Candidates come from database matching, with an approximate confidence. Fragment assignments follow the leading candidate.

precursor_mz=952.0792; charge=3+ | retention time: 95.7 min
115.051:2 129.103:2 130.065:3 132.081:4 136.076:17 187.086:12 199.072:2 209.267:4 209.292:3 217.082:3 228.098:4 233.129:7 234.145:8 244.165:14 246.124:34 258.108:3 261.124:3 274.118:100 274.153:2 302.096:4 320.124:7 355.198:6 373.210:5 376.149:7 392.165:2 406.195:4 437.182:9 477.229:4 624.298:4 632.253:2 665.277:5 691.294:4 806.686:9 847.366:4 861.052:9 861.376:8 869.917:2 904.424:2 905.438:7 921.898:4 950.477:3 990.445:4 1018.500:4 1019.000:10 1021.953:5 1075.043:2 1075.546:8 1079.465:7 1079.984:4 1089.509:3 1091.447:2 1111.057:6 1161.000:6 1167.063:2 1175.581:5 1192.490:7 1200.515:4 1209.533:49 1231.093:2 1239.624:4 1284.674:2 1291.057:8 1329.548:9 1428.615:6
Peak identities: y2+ +PK = 244.17 | y3+ +E = 373.21 | y7+ = 847.37 | y9+ +ED = 1091.45 | y10+ +T = 1192.49 | y11+ +H = 1329.55 | y11++ = 665.28 | y12+ +V = 1428.62 | y16++ = 921.90 | y18++ +SI = 1021.95 | y19++ +D = 1079.47 | y20++ +Y = 1161.00 | y21++ +P = 1209.53 | y21+++ = 806.69 | y22++ +Y = 1291.06 | b2+ +SW = 274.12 | b3+ +Y = 437.18 | y1-H2O+ = 129.10 | y3-H2O+ = 355.20 | y21-H2O++ = 1200.52 | a2+ = 246.12 | int(TD-H2O) = 199.07 | int(TD) = 217.08 | int(YP-CO) = 233.13 | int(YP) = 261.12 | int(PYD) = 376.15 | int(PYDSID) = 691.29 | imm. Y = 136.08
Assignment: SWYPYDSIDEAVVHTEDEETDEPK
Probability correct: 99%
Molecular formula: C125H176N28O49
Precursor error: +0.6 ppm
Share of listed intensity explained: 68%
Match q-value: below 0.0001
Organism: Liquorilactobacillus hordei
Measured neutral mass: 2853.216 Da
Residues the ladder does not order: S1-W2, S7-I8, D9-V12, E16-D17, E18-D21, P23-K24
Probably co-isolated: ASSEQEAINIANDSHYGLGGIVFAGDSK (3+, m/z 950.79): y2+ = 234.15 | y4+ = 406.20 | y5+ = 477.23 | y6+ = 624.30 | b6+ = 632.25

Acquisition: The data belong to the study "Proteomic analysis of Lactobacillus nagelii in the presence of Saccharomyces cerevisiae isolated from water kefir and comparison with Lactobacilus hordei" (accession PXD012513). Digestion protease: trypsin. Acquisition details: instrument Q Exactive HF, fragmentation HCD.